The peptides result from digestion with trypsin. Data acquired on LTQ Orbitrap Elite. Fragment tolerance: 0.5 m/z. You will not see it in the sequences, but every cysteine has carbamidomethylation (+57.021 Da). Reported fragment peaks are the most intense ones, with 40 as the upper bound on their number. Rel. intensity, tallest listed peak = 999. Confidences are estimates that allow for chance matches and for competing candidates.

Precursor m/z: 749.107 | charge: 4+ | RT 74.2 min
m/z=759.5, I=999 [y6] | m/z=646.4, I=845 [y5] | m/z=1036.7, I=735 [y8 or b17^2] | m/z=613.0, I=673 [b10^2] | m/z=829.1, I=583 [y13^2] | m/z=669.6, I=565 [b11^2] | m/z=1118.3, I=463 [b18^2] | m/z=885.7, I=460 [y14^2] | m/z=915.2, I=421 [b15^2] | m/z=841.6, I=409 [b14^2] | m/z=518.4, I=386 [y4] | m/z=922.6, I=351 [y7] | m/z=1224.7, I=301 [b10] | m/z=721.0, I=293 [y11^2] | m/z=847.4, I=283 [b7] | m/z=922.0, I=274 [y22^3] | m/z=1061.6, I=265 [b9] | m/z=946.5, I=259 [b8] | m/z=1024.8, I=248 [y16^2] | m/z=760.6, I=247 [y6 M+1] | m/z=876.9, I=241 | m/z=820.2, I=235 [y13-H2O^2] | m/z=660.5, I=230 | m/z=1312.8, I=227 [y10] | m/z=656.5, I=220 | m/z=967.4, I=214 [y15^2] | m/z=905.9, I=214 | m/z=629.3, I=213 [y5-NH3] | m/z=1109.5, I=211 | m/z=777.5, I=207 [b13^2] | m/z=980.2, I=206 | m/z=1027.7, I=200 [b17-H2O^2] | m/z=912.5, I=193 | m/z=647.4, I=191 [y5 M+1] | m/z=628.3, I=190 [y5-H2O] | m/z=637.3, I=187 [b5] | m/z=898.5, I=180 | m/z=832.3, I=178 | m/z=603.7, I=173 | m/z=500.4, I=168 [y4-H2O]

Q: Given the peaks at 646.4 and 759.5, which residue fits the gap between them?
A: The observed gap, 113.1, agrees with the residue mass of leucine or isoleucine (L/I), 113.1.

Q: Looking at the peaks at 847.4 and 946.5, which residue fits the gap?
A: The gap equals 99.1 and corresponds to valine (V), which has a residue mass of 99.1.

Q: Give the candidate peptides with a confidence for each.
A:
1. DDSYRPIVDYIDTQFENYLQEELK (prob. 99%)

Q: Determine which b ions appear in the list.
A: b5, b7, b8, b9, b10, b11, b13, b14, b15 and b18.